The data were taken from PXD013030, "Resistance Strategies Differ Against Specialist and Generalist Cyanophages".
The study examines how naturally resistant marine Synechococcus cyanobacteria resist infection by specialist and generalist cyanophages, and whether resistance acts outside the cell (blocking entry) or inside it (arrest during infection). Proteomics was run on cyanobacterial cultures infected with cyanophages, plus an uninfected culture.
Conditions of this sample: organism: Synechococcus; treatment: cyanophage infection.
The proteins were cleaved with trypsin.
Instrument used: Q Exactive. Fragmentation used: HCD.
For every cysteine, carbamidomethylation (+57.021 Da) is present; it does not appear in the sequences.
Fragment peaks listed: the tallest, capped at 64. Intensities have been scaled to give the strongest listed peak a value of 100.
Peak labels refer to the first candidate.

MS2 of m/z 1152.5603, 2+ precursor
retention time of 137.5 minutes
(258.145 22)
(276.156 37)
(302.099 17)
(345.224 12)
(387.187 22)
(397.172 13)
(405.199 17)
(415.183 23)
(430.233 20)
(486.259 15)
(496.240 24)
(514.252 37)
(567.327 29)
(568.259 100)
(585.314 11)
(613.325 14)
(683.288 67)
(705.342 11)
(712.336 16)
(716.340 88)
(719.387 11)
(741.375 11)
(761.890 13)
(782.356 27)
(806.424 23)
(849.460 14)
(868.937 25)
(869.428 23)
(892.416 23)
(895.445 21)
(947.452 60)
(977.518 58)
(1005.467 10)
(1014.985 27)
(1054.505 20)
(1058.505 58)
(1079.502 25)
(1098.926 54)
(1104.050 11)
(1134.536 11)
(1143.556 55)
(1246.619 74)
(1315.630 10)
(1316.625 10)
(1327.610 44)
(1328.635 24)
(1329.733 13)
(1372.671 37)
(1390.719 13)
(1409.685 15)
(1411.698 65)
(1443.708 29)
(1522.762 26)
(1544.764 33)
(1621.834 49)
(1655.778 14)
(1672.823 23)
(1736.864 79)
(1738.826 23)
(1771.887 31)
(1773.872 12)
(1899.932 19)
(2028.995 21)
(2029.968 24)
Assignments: 258.15 (y2-H2O); 276.16 (y2); 387.19 (y3-H2O); 405.20 (y3); 567.33 (b5); 568.26 (y4); 683.29 (y5); 705.34 (b13++); 761.89 (b14++); 782.36 (y6); 849.46 (b8); 868.94 (b16++); 895.45 (y7); 947.45 (y16++); 977.52 (b9); 1014.99 (b18++); 1054.51 (y18++); 1058.51 (y8); 1079.50 (b19++); 1104.05 (y19++); 1143.56 (prec-H2O++); 1246.62 (b12); 1327.61 (y11); 1409.69 (b13); 1522.76 (b14); 1621.83 (b15); 1736.86 (b16); 1899.93 (b17); 2029.00 (b18)
Peptide call: PVVDRPANQPGDYLVDYEEK
Estimated probability: 0.99
Modified residues: none | Precursor error: -0.4 ppm | Intensity explained: 56% | Bonds covered: 14 of 19 | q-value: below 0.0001